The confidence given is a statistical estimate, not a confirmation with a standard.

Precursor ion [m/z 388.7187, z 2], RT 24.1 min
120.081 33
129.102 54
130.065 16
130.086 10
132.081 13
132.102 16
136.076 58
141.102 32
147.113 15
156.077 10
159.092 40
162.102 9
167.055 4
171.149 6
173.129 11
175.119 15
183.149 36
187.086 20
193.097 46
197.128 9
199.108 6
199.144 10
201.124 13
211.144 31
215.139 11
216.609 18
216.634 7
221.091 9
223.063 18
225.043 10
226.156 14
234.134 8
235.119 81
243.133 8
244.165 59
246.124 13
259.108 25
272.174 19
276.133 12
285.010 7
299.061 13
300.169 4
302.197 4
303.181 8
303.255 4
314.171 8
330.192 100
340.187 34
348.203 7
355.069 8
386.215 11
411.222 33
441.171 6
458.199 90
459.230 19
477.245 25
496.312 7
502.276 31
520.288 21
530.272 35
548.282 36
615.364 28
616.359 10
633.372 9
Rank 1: HPLEALP
Match probability: 0.80
Measured neutral mass: 775.423 Da
Matched peaks: b3-18 = 330.19; b2 = 235.12; b5 = 548.28; b5-18 = 530.27; internal PLE = 340.19; y4-18 = 411.22; y2-18 = 211.14; b4 = 477.25; a5 = 520.29; b4-18 = 459.23; internal LEA = 314.17; b3 = 348.20

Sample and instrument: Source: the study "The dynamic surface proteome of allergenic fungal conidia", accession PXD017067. enzyme=trypsin. Instrument of acquisition: Q Exactive.